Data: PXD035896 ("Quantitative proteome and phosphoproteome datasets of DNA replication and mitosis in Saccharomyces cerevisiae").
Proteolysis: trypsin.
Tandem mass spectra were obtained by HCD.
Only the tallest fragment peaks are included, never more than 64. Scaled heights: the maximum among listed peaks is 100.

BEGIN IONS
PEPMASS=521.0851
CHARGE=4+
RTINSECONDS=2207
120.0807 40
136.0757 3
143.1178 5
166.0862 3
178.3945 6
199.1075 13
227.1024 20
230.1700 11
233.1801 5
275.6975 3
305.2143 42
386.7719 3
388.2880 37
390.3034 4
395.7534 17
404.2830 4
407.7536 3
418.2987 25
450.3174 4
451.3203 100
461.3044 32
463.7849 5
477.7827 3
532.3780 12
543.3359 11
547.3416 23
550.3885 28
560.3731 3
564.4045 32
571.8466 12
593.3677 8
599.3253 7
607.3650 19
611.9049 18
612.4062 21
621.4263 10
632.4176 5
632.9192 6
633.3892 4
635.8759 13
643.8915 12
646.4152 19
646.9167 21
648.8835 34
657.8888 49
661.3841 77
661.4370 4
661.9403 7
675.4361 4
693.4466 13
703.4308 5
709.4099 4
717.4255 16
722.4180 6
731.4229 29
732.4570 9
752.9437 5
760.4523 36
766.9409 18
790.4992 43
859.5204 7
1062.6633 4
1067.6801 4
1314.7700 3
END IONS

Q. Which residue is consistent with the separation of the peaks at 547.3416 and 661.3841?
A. The interval measures 114.0425 and matches asparagine (N), residue mass 114.0429.

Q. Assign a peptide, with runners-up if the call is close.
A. {"(tmtpro)-LENVVK(tmtpro)PEIK(tmtpro)": "99%"}

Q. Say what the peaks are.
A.
* 199.11 = internal-PE-CO
* 227.10 = internal-PE
* 305.21 = tag ion
* 390.30 = a1
* 395.75 = y4++
* 418.30 = b1
* 451.32 = y1
* 532.38 = internal-VK(tmtpro)
* 547.34 = b2
* 564.40 = y2
* 611.90 = y5++
* 612.41 = y5++ iso1
* 633.39 = a3
* 646.42 = b6++
* 646.92 = b6++ iso1
* 661.38 = b3
* 661.44 = y6++
* 675.44 = y3-H2O
* 693.45 = y3
* 732.46 = a4
* 760.45 = b4
* 790.50 = y4
* 859.52 = b5